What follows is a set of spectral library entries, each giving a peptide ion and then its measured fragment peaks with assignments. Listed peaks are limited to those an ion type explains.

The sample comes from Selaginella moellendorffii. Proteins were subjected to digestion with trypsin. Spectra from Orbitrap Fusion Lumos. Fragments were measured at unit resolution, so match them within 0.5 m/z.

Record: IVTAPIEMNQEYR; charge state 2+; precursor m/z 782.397
367.32	60 <b4-H2O>
590.53	446 <y9^2+>
626.01	162 <y10^2+>
676.58	287 <y11^2+>
709.69	80 <y5>
726.19	49 <y12^2+>
773.69	373 <precursor-H2O^2+>
840.54	124 <y6>
941.68	43 <a9>
969.61	107 <y7 or b9>
1082.77	59 <y8>
1179.80	999 <y9>
1180.79	396 <y9 13C>
1250.77	90 <y10>
1251.89	46 <y10 13C>
1351.92	149 <y11>
1353.02	47 <y11 13C>
How sure: 99%

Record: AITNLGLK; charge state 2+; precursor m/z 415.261
157.12	78 <a2>
185.10	162 <b2>
286.30	25 <b3>
323.38	28 <y6^2+>
406.27	608 <precursor-H2O^2+>
544.54	31 <y5>
645.52	999 <y6>
646.53	423 <y6 13C>
How sure: 99%